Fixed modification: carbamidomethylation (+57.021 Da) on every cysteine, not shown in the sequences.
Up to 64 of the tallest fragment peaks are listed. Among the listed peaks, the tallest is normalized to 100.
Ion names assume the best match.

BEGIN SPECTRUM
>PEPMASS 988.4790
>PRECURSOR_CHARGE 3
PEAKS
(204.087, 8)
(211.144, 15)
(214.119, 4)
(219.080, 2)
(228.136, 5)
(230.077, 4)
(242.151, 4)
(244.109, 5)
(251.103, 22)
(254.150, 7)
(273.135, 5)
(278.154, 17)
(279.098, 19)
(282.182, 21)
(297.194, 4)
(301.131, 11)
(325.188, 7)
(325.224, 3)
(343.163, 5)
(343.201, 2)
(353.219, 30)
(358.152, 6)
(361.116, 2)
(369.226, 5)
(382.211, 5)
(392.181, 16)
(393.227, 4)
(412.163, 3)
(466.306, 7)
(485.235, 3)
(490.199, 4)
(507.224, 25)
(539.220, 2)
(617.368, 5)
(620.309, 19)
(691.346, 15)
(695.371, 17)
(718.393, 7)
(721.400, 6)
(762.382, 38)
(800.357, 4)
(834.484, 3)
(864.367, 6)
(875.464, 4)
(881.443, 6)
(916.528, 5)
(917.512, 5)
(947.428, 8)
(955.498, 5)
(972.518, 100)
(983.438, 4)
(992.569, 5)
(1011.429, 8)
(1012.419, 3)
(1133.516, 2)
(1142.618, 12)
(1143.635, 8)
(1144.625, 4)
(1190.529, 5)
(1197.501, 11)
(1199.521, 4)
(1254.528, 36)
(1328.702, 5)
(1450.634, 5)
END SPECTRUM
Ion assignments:
y9 972.52
y7 762.38
b10 1254.53
internal-PIAA 353.22
y4 507.22
a2 251.10
internal-PIA 282.18
b2 279.10
y5 620.31
y2 278.15
b3 392.18
internal-LP 211.14
y6 691.35
y11 1142.62
internal-NW 301.13
b9 1197.50
b8 1011.43
b8-CH4SO 947.43
internal-GPVA 325.19
internal-PIAAI 466.31
internal-GPV 254.15
internal-NWG 358.15
b7 864.37
internal-NW-CO 273.14
internal-WG 244.11
y12 1328.70
b10-CH4SO 1190.53
y9-NH3 955.50
internal-IND 343.16
internal-IN 228.14
b12 1450.63
internal-PVAN 382.21
internal-ND 230.08
y4-NH3 490.20
y8 875.46
b7-CH4SO 800.36
b4 539.22
internal-NDM 361.12
Sequence: DYLM[Oxidation]STHFWGPVANWGLPIAAINDMK - 99%
Elemental formula: C137H199N33O37S2; Calculated monoisotopic mass: 2962.4146 Da; Mass error: +0.2 ppm; Intensity explained: 81%; Cleavages seen: 17 of 25; Taxon: Mus musculus

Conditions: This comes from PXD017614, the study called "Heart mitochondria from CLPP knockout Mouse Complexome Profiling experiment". The sample originates from Mus musculus. Experimental condition: material: heart mitochondria; extract: digitonin, BN-PAGE gel slices. Proteolysis: trypsin. The measurements were made on Q Exactive. Fragment peaks have been charge-reduced to 1+ wherever their charge could be determined.